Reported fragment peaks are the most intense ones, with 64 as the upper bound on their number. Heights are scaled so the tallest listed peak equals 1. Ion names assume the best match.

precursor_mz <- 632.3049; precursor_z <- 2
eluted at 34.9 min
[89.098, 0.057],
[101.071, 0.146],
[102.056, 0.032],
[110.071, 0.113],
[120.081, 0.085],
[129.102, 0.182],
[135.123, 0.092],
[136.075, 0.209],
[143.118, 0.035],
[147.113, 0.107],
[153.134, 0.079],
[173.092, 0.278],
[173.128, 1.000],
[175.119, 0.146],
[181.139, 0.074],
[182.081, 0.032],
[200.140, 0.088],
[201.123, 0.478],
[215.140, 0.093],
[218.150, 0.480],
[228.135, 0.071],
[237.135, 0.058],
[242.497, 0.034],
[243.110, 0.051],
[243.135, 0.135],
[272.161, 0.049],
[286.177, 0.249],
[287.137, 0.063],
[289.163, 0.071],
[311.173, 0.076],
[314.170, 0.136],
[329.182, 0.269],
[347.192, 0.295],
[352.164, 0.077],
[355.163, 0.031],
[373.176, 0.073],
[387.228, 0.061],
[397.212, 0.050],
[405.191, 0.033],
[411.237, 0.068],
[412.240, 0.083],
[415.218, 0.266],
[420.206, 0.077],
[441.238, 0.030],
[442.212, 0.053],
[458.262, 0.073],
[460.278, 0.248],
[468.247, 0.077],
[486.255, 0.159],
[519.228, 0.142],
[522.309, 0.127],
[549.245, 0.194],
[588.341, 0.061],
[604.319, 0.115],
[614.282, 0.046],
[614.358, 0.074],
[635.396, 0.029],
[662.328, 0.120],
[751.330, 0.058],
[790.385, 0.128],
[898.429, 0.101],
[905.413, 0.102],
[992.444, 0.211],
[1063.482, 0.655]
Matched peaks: 101.07: imm. Q; 102.06: imm. E; 173.13: a2; 175.12: y1; 201.12: b2; 272.16: b3; 289.16: y2; 420.21: y3; 549.25: y4; 662.33: y5; 790.39: y6; 905.41: y7; 992.44: y8; 1063.48: y9
Top candidate: TVASDQIEMNR
Conf.: almost certain
Precursor mass error: +2.2 ppm; Backbone bonds with an ion: 9 of 10; Taxon: Homo sapiens; Stretches of unproven order: T1-V2

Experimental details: Sample from Homo sapiens. Steady-state SILAC comparison of autophagy-deficient (Atg5 knockout) and wild-type primary human fibroblasts. Heavy-labeled wild-type cells with vector were mixed 1:1 with unlabeled Atg5-/- cells from quiescent cultures, then fractionated and analyzed by LC-MS/MS. Experimental condition: run type: fraction series; material: primary fibroblasts, quiescent; genotype: mixed 1:1: Atg5 knockout and wild type with vector; method: SILAC 13C6 Arg/Lys heavy (wild type) vs light (Atg5-/-), high-pH fractionation, Q Exactive; silac mix: heavy wild type plus vector, light Atg5-/-; fraction: fraction 2. The spectra were recorded with HCD fragmentation.